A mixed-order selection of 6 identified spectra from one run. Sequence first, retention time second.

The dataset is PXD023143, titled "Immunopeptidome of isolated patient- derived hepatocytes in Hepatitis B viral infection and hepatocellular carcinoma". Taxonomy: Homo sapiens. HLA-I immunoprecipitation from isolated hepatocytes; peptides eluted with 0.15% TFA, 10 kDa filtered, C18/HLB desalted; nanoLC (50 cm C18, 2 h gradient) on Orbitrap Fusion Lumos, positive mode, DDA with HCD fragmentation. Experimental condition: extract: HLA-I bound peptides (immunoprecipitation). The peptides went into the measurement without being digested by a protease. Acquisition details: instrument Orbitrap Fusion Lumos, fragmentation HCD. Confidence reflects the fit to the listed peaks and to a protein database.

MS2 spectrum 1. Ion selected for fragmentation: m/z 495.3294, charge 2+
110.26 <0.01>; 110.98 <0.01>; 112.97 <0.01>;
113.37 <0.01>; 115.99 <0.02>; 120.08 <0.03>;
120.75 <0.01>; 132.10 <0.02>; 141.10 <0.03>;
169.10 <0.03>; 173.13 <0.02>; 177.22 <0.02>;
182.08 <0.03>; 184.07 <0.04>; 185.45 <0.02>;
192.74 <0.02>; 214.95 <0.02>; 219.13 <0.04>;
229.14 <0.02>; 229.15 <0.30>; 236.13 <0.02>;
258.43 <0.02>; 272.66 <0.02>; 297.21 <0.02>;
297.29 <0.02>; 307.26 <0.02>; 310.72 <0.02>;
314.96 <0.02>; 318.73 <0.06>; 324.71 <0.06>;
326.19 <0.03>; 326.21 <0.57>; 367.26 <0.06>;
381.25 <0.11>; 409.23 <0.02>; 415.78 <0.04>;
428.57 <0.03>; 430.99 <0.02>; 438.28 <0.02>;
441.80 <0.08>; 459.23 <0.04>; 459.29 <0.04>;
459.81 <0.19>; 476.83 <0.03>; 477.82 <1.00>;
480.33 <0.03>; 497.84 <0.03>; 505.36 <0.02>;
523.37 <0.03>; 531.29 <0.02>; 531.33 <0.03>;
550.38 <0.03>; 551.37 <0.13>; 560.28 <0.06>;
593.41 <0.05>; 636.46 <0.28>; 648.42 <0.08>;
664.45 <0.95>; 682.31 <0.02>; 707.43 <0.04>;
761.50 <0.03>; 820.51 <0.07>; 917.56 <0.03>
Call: APRLLLPPL, 99%
Peak annotations: y1 at 132.10, a2 at 141.10, b2 at 169.10, y2 at 229.15, y3 at 326.21, b7(2+) at 381.25, b4 at 438.28, y8(2+) at 459.81, internal PRLL at 480.33, a5 at 523.37, b5 at 551.37, internal PRLLL at 593.41, a6 at 636.46, b6 at 664.45, b7 at 761.50
Retention time: 82.2 min

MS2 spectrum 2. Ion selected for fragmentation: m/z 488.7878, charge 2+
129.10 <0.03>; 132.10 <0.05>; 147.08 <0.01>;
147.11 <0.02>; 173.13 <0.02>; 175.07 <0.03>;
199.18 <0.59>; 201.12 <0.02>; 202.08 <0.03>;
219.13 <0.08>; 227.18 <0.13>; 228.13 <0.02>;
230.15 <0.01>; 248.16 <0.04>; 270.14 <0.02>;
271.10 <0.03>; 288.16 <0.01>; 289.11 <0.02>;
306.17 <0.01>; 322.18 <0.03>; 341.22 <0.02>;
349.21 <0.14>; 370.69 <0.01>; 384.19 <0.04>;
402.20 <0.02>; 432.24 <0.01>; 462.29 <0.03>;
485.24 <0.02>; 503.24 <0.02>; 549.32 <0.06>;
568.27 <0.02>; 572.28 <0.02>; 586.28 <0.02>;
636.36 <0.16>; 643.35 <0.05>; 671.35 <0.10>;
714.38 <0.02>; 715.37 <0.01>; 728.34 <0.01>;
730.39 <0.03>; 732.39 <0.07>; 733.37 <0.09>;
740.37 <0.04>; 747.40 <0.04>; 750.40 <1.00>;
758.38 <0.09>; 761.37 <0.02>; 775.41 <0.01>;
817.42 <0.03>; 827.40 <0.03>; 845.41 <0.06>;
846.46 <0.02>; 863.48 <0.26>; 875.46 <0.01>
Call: IINSSITTK, 99%
Peak annotations: y1-18 at 129.10, internal SS-28 at 147.08, y1 at 147.11, internal SI-28 at 173.13, internal SS at 175.07, a2 at 199.18, internal SI at 201.12, internal NS at 202.08, b2 at 227.18, internal IN at 228.13, y2-18 at 230.15, y2 at 248.16, internal SSI-18 at 270.14, internal NSS-18 at 271.10, internal SSI at 288.16, internal NSS at 289.11, b3 at 341.22, y3 at 349.21, internal INSS at 402.20, y8(2+) at 432.24, y4 at 462.29, y5 at 549.32, y6 at 636.36, y7-18 at 732.39, y7-17 at 733.37, y7 at 750.40, y8-17 at 846.46, y8 at 863.48
Further peaks fit a co-eluting peptide: TQREGVSSL, charge 2, m/z 488.76; its peaks: y1 at 132.10, y2 at 219.13, y3 at 306.17, b5 at 572.28, b6 at 671.35, y7 at 747.40, b7 at 758.38, b8 at 845.41, y8 at 875.46
Retention time: 35.0 min

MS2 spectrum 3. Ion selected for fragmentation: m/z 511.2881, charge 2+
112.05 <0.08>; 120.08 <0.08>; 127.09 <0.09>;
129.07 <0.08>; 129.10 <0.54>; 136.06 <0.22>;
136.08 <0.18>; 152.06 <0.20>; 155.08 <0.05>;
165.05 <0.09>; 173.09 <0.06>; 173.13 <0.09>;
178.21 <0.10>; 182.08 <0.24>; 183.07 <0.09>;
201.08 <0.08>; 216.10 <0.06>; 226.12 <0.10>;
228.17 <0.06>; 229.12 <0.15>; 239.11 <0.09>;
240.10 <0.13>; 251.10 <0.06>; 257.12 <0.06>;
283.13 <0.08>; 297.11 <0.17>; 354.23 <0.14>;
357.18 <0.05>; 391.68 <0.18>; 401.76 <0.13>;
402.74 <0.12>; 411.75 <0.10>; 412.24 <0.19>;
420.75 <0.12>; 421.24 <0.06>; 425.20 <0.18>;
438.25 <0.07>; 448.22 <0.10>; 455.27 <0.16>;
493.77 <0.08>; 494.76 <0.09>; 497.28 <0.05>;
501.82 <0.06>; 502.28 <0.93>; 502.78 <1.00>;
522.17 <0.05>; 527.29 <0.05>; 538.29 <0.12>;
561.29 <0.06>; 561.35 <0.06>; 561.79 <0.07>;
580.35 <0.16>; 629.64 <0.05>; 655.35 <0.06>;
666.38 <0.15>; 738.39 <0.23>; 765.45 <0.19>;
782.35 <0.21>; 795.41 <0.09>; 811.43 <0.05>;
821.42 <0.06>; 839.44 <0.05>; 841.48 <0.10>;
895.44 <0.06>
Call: QQVKIKDY, 99%
Peak annotations: Imm-Y at 136.08, y1 at 182.08, internal VK at 228.17, b2-18 at 239.11, b2-17 at 240.10, b2 at 257.12, y2 at 297.11, b6-18(2+) at 354.23, b7-18(2+) at 411.75, b7-17(2+) at 412.24, b7(2+) at 420.75, y3 at 425.20, y7-18(2+) at 438.25, p-18(2+) at 502.28, p-17(2+) at 502.78, y4 at 538.29, b5-17 at 580.35, y5 at 666.38, y6 at 765.45
Retention time: 31.3 min

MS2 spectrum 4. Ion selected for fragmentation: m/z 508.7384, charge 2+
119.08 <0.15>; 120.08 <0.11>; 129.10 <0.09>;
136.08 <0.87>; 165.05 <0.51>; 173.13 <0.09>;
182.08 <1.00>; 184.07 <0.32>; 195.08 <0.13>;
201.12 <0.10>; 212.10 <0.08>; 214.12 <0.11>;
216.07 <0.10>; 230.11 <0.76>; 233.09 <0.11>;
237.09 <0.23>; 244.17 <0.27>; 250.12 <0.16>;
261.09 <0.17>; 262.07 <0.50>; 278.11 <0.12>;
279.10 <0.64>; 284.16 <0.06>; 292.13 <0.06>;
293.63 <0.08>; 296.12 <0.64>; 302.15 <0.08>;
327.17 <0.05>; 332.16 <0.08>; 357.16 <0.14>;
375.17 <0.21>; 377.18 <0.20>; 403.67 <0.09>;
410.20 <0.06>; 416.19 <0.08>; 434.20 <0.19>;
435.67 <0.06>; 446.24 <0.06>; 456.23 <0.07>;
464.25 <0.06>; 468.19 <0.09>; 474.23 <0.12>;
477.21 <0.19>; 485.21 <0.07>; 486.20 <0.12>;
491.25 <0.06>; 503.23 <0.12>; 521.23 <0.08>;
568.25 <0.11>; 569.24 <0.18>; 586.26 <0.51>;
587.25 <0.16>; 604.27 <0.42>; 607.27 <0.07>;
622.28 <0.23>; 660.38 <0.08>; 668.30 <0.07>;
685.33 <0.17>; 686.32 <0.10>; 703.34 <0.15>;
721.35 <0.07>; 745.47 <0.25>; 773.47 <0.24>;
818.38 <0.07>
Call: TQFGSTVNY, 99%
Peak annotations: Imm-F at 120.08, Imm-Y at 136.08, internal TV-28 at 173.13, y1 at 182.08, internal TV at 201.12, b2-18 at 212.10, internal VN at 214.12, b2 at 230.11, y2-18 at 278.11, y2-17 at 279.10, internal FGS at 292.13, y2 at 296.12, b3 at 377.18, b4-18 at 416.19, b4 at 434.20, b5-18 at 503.23, b5 at 521.23, b6-18 at 604.27, b6 at 622.28, b7-18 at 703.34, b7 at 721.35, b8-17 at 818.38
Retention time: 53.5 min

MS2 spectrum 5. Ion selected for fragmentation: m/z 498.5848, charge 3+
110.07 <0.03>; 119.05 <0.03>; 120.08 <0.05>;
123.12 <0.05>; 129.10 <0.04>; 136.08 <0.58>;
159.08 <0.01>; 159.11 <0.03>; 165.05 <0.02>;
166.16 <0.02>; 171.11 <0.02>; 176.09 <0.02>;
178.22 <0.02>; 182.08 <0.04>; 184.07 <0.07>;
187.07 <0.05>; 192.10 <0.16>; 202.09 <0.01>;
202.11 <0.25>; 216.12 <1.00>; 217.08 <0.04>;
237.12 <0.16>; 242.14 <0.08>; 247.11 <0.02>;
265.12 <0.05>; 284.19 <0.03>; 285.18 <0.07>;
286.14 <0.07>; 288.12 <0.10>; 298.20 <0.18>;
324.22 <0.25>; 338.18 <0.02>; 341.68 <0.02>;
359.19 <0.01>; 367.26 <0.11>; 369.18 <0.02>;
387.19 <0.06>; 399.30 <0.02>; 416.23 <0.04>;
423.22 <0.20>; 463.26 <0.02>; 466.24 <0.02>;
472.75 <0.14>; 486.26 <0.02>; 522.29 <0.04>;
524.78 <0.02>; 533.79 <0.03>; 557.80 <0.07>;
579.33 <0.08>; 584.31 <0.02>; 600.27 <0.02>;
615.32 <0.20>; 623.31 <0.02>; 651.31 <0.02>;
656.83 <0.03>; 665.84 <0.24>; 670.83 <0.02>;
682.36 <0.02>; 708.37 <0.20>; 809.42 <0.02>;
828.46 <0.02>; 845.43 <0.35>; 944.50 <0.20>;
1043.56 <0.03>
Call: YTDAVVHEIQRY, 99%
Peak annotations: Imm-H at 110.07, Imm-Y at 136.08, internal DA-28 at 159.08, internal AV at 171.11, y1 at 182.08, internal DA at 187.07, internal TD at 217.08, a2 at 237.12, b2-18 at 247.11, b2 at 265.12, internal DAV at 286.14, internal TDA at 288.12, y2 at 338.18, internal TDAV at 387.19, y6(2+) at 423.22, y3 at 466.24, y7(2+) at 472.75, y8(2+) at 522.29, y9(2+) at 557.80, y4 at 579.33, y10(2+) at 615.32, b11(2+) at 656.83, y11(2+) at 665.84, y5 at 708.37, y6 at 845.43, y7 at 944.50, y8 at 1043.56
Retention time: 51.7 min

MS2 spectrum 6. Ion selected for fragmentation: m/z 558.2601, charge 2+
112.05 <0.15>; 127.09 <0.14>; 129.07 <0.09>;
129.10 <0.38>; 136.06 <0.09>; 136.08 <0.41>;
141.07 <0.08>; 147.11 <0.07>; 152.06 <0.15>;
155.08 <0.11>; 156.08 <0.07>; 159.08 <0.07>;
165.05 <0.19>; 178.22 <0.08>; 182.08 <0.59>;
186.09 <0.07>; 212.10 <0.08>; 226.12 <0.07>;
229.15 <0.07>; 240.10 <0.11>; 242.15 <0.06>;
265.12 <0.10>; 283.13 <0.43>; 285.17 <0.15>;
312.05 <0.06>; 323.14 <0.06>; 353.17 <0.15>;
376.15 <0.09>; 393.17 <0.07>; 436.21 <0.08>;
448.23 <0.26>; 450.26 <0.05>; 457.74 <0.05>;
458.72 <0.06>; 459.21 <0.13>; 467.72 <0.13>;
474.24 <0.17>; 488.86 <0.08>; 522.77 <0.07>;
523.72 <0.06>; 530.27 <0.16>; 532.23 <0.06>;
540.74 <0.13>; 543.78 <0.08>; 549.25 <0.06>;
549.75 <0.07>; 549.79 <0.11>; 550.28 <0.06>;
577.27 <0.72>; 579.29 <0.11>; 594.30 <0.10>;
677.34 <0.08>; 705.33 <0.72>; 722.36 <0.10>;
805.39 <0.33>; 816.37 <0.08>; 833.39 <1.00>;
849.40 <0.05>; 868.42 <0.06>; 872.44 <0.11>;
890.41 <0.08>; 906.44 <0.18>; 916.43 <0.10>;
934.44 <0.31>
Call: RQYEQQTY, 99%
Peak annotations: Imm-Y at 136.08, y1 at 182.08, y2-18 at 265.12, y2 at 283.13, b2 at 285.17, b5(2+) at 353.17, y3-18 at 393.17, b3 at 448.23, b7-18(2+) at 458.72, b7-17(2+) at 459.21, b7(2+) at 467.72, p-18(2+) at 549.25, p-17(2+) at 549.75, b4 at 577.27, a5 at 677.34, b5 at 705.33, a6 at 805.39, b6-17 at 816.37, b6 at 833.39, a7 at 906.44, b7-18 at 916.43, b7 at 934.44
Retention time: 29.2 min